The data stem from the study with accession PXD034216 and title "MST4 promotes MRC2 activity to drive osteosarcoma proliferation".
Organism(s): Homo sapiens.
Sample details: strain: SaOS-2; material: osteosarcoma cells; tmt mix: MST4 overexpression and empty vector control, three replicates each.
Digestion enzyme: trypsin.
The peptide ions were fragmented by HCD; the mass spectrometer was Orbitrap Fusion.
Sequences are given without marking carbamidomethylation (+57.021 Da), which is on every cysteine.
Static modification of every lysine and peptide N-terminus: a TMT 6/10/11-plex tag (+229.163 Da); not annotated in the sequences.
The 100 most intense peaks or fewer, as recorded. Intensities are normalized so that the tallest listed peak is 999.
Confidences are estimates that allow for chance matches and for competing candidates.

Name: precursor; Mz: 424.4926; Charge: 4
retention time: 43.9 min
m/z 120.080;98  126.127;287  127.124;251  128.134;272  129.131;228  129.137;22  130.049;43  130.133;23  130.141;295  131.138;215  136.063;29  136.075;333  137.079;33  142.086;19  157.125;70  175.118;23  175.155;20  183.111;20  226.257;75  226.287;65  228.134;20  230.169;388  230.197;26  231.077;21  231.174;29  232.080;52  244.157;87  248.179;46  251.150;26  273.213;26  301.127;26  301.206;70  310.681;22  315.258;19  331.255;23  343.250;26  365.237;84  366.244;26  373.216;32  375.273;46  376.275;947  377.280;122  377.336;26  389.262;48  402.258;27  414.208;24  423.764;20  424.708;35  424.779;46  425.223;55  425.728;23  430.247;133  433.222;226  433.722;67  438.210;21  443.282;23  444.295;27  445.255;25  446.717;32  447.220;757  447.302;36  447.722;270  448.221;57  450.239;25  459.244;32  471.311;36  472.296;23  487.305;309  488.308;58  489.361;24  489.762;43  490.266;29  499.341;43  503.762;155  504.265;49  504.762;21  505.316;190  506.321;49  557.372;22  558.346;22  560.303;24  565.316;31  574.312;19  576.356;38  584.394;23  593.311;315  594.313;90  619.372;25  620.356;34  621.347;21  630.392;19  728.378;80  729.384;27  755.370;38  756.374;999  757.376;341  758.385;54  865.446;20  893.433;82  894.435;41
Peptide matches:
#1 AEYYHLLAEK (0.99)
PTMs: only the fixed ones
Molecular formula: C74[13C]8H125N15[15N]2O21
Theoretical neutral mass: 1693.9445 Da
Mass error: -1.9 ppm
Bond coverage: 9 of 9
Protein: Histone acetyltransferase p300 (EP300, Q09472)
Neutral mass: 1693.941 Da
Labelled peaks:
| m/z | ion |
|---|---|
| 126.127 | tag reporter |
| 127.124 | tag reporter |
| 128.134 | tag reporter |
| 129.131 | tag reporter |
| 129.137 | tag reporter |
| 130.133 | tag reporter |
| 130.141 | tag reporter |
| 131.138 | tag reporter |
| 136.075 | Imm-Y |
| 137.079 | Imm-Y M+1 |
| 230.169 | cleaved tag |
| 231.174 | cleaved tag M+1 |
| 244.157 | y2-H2O++ |
| 251.150 | int. HL |
| 273.213 | a1+ |
| 301.127 | int. YH |
| 301.206 | b1+ |
| 376.275 | y1+ |
| 377.280 | y1+ M+1 |
| 402.258 | a2+ |
| 430.247 | b2+ |
| 438.210 | b5-H2O++ |
| 447.220 | b5++ |
| 447.722 | b5++ M+1 |
| 448.221 | b5++ M+2 |
| 487.305 | y2-H2O+ |
| 488.308 | y2-H2O+ M+1 |
| 503.762 | b6++ |
| 504.265 | b6++ M+1 |
| 504.762 | b6++ M+2 |
| 505.316 | y2+ |
| 506.321 | y2+ M+1 |
| 558.346 | y3-H2O+ |
| 560.303 | b7++ |
| 565.316 | a3+ |
| 576.356 | y3+ |
| 593.311 | b3+ |
| 594.313 | b3+ M+1 |
| 728.378 | a4+ |
| 729.384 | a4+ M+1 |
| 756.374 | b4+ |
| 757.376 | b4+ M+1 |
| 758.385 | b4+ M+2 |
| 893.433 | b5+ |
| 894.435 | b5+ M+1 |